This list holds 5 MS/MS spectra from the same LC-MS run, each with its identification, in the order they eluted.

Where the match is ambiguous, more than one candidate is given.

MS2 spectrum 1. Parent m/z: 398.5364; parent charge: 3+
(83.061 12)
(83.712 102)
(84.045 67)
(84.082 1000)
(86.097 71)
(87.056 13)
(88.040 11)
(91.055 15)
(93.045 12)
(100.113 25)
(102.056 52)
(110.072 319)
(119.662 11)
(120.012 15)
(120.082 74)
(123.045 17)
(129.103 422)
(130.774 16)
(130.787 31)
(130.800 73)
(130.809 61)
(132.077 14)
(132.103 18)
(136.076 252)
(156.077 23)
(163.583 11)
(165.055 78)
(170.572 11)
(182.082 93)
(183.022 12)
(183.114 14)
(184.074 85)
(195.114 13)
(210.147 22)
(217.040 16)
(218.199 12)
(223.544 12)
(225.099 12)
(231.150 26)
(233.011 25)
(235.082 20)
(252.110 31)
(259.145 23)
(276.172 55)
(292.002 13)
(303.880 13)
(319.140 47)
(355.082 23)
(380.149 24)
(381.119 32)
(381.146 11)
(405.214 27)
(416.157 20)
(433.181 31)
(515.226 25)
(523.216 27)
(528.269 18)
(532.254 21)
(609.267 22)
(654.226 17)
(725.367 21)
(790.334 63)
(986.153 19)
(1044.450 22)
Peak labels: imm(E-18) = 84.045 | imm(K-17) = 84.082 | imm(N) = 87.056 | imm(E) = 102.056 | imm(H) = 110.072 | imm(F) = 120.082 | imm(Y) = 136.076 | y1 = 182.082 | b2-17 = 259.145 | b2 = 276.172 | y2 = 319.140 | int FKE = 405.214 | y3-17 = 416.157 | y3 = 433.181 | y4-17 = 515.226 | y4 = 532.254 | y6 = 790.334
Possible identities:
1. KFKEEVNHY (confidence 99%)
Bonds covered: 6 of 8 | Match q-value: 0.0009 | Taxon: Homo sapiens | Stretches of unproven order: K1-F2

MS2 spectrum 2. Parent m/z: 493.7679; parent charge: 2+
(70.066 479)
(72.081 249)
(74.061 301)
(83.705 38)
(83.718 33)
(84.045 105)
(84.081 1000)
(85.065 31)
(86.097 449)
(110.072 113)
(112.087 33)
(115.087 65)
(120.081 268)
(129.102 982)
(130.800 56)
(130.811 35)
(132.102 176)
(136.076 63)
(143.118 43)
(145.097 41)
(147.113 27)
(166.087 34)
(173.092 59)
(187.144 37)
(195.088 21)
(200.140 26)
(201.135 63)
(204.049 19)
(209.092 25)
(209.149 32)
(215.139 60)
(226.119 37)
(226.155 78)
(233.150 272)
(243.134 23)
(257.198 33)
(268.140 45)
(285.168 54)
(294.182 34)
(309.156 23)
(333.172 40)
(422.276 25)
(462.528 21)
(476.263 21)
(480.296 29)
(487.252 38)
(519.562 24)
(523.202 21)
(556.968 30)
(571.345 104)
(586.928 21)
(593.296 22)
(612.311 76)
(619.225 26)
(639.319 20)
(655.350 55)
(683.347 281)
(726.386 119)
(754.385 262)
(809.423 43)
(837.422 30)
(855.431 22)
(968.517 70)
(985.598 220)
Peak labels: imm(P) = 70.066 | imm(T) = 74.061 | imm(E-18) = 84.045 | imm(L/I) = 86.097 | imm(R-17) = 112.087 | y1 = 132.102 | y2-18 = 215.139 | y2 = 233.150 | b2-17 = 268.140 | b2 = 285.168 | b6-18^2 = 333.172 | b5 = 612.311 | a6 = 655.350 | b6 = 683.347 | a7 = 726.386 | b7 = 754.385 | b8-18 = 837.422 | b8 = 855.431
Possible identities:
1. QRPETAATL (confidence 99%)
Bonds covered: 5 of 8 | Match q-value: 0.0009 | Taxon: Homo sapiens | Stretches of unproven order: Q1-R2, P3-T5

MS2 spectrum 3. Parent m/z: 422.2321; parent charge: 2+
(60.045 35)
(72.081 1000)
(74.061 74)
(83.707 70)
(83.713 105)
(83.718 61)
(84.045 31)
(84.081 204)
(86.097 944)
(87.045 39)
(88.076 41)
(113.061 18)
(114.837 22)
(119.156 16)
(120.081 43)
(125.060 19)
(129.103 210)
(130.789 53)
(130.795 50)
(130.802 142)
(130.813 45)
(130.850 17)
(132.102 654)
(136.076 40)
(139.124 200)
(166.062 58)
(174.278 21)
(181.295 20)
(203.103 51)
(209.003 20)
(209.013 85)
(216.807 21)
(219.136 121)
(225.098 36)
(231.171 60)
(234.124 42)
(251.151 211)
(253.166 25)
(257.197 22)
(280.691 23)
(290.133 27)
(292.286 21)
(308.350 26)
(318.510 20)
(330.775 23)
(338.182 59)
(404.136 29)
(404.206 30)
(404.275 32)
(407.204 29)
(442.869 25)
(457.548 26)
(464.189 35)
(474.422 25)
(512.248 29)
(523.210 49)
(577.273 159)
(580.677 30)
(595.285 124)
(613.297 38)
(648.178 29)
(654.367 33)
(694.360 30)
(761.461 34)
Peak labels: imm(S) = 60.045 | imm(V) = 72.081 | imm(T) = 74.061 | imm(L/I) = 86.097 | y1 = 132.102 | int HS = 225.098 | y2 = 231.171 | b2 = 251.151 | b3 = 338.182 | b4-18 = 407.204 | b5 = 512.248 | b6-18 = 595.285 | b6 = 613.297 | b7-18 = 694.360
Possible identities:
1. IHSSSTVL (confidence 99%)
Bonds covered: 5 of 7 | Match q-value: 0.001 | Taxon: Homo sapiens | Stretches of unproven order: I1-H2

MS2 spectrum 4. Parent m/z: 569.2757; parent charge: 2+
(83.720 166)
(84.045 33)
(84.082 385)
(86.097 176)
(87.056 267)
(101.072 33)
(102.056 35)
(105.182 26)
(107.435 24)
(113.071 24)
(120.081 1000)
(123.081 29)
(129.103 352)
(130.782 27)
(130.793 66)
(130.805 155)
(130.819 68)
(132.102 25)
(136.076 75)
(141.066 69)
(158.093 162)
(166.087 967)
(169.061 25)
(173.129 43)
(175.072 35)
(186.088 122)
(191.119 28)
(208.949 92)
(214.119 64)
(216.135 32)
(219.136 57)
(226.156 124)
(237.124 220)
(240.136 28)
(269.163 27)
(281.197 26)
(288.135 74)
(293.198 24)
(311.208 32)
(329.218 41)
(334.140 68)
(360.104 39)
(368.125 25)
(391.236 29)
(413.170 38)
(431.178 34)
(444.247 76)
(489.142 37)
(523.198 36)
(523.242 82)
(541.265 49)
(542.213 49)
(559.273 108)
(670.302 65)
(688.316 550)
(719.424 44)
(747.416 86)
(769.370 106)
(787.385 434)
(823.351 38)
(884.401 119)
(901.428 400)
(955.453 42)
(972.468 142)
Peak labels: imm(E-18) = 84.045 | imm(K-17) = 84.082 | imm(L/I) = 86.097 | imm(N) = 87.056 | imm(E) = 102.056 | imm(F) = 120.081 | int NA-28 = 158.093 | y1 = 166.087 | int NA = 186.088 | int VN = 214.119 | b2 = 216.135 | y2 = 237.124 | b3-18 = 311.208 | b3 = 329.218 | y3-17 = 334.140 | int DDE = 360.104 | int SLDD = 431.178 | b4 = 444.247 | b5-18 = 541.265 | b5 = 559.273 | b6-18 = 670.302 | b6 = 688.316 | b7-18 = 769.370 | b7 = 787.385 | b8-17 = 884.401 | b8 = 901.428 | b9 = 972.468
Possible identities:
1. KSLDDEVNAF (confidence 99%)
Bonds covered: 8 of 9 | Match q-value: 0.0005 | Taxon: Homo sapiens | Stretches of unproven order: K1-S2

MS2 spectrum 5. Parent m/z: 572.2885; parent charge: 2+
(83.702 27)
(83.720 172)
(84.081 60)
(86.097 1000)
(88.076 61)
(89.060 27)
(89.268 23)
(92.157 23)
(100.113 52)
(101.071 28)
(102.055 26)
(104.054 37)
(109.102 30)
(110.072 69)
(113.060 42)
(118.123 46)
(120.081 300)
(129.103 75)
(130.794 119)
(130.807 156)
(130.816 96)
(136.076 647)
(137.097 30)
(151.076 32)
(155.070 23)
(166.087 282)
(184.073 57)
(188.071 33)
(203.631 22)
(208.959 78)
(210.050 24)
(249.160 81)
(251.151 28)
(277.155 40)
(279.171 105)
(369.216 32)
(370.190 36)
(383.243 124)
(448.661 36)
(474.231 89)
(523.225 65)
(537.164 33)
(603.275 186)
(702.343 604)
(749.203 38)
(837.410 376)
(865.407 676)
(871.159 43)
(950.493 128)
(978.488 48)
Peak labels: imm(L/I) = 86.097 | imm(E) = 102.055 | imm(F) = 120.081 | imm(Y) = 136.076 | y1 = 166.087 | int YL-28 = 249.160 | int YL = 277.155 | y2 = 279.171 | b4 = 474.231 | b5 = 603.275 | b6 = 702.343 | a7 = 837.410 | b7 = 865.407 | a8 = 950.493 | b8 = 978.488
Possible identities:
1. RTTDEVYLF (confidence 99%)
Bonds covered: 5 of 8 | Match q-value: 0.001 | Taxon: Homo sapiens | Stretches of unproven order: R1-D4

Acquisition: The sample under study is from Homo sapiens. The study sought tumor-specific antigens for an anti-leukemia vaccine by deep profiling of MHC class I-presented peptides from primary acute myeloid leukemia samples of 19 patients. Immunopeptidomes were searched against personalized canonical proteomes derived from each patient's RNA sequencing. One patient sample was expanded as a xenograft tumor in immunodeficient mice. Recorded for this sample: material: leukemic blasts; clinical group: acute myeloid leukemia; extract: MHC class I peptides. No protease step here; the peptides were measured undigested. The instrument used was Q Exactive HF.